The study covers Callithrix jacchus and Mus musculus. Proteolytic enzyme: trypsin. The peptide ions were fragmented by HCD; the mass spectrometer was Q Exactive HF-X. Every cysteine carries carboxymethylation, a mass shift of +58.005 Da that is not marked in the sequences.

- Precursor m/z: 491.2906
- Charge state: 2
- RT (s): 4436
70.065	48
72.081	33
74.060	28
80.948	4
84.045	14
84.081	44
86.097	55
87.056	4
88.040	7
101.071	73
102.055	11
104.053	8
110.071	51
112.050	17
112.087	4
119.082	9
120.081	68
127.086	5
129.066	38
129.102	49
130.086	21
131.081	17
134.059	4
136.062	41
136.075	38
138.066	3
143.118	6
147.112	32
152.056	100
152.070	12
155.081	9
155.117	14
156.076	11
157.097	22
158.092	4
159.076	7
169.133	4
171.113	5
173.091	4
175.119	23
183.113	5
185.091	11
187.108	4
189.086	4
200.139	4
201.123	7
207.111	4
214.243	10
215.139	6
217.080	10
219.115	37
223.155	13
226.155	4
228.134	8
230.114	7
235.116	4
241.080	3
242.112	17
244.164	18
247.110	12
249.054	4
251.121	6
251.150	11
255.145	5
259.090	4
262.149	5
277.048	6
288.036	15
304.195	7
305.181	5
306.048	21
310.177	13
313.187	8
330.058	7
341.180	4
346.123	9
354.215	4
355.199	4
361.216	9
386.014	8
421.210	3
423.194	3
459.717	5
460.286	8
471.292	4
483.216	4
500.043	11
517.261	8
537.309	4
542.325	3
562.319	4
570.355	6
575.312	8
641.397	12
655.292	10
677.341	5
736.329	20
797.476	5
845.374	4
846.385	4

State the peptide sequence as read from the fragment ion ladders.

The precursor's neutral mass is 980.567 Da, given m/z 491.2906 and charge 2+.

y series, read from the C-terminus, starting from water plus a proton (19.018):
y1 147.112: +128.094 = K
y2 244.164: +97.052 = P
y4 471.292: +227.128 = maybe A + R, or L/I + N, or Q + V; order not shown
y5 570.355: +99.063 = V
y6 641.397: +71.042 = A
y8 797.476: +156.079 = maybe G + V; order not shown
Remainder from the last y ion to MH+: 184.10 = maybe P + S; order not shown

With a proton (1.007) as the starting point, the b ladder from the N-terminus reads:
b2 185.091: +184.084 = maybe P + S; order not shown
b3 242.112: +57.021 = G
b4 341.180: +99.068 = V

Sequence with mass gaps: [184.084 Da]GVAV[227.128 Da]PK.

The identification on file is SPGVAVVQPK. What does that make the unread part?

SP weighs 184.085, for the gap of 184.084.
VQ weighs 227.127, for the gap of 227.128.
The peptide's calculated mass is 980.565 Da.

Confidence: 99%
Fragment annotation: 101.071 (imm(Q)); 129.102 (y1-H2O); 70.065 (imm(P)); 84.081 (imm(K-NH3)); 72.081 (imm(V)); 147.112 (y1); 157.097 (a2); 130.086 (y1-NH3); 244.164 (y2); 242.112 (b3); 84.045 (imm(Q-NH3)); 641.397 (y6); 185.091 (b2); 313.187 (a4); 570.355 (y5); 797.476 (y8); 355.199 (y3-NH3); 226.155 (y2-H2O); 341.180 (b4); 471.292 (y4)
Likely co-fragmented peptide: M[Oxidation]VCDVVSR (2+), giving 175.119 (y1); 247.110 (b2); 262.149 (y2); 361.216 (y3); 460.286 (y4); 575.312 (y5); 736.329 (y6)